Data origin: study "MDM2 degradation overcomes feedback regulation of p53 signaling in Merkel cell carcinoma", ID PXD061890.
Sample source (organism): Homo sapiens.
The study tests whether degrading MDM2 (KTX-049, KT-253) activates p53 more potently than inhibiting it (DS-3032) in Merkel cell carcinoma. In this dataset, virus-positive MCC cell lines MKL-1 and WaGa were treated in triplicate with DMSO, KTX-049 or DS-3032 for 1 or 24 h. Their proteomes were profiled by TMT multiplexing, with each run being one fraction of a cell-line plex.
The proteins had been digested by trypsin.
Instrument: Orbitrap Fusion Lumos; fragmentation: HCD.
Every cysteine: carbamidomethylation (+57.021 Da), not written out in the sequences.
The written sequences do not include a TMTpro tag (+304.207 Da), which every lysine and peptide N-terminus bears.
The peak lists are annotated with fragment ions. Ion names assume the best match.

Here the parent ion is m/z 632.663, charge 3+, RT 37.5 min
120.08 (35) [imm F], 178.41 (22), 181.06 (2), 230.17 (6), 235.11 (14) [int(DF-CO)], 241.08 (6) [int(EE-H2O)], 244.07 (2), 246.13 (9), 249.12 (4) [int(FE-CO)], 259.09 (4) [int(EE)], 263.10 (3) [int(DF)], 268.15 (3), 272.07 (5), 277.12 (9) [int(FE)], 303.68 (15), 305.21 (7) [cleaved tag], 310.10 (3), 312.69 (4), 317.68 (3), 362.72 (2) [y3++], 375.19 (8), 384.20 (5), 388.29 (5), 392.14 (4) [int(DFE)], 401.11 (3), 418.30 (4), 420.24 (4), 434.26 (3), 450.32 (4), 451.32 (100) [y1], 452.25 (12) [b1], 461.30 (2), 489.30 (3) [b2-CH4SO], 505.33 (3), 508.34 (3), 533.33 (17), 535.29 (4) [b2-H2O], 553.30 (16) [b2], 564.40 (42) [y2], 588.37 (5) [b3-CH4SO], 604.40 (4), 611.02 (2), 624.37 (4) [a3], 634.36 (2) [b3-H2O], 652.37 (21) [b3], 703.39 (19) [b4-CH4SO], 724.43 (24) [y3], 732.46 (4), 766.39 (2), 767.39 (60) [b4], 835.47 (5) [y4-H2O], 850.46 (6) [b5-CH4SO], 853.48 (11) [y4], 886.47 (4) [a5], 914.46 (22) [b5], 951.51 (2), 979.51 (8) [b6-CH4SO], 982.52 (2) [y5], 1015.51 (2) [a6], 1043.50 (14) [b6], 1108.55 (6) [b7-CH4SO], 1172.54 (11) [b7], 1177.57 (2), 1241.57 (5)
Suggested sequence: M[Oxidation]TVDFEECLK (0.99)
Mods: oxidation on M1
Molecular formula: C70[13C]14H136N14[15N]4O26S2
Matched intensity: 76%
Bond coverage: 9 of 9
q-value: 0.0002
Protein: Arf-GAP with coiled-coil, ANK repeat and PH domain-containing protein 2 (ACAP2, Q15057)
Location: 3-12
Neutral mass: 1894.967 Da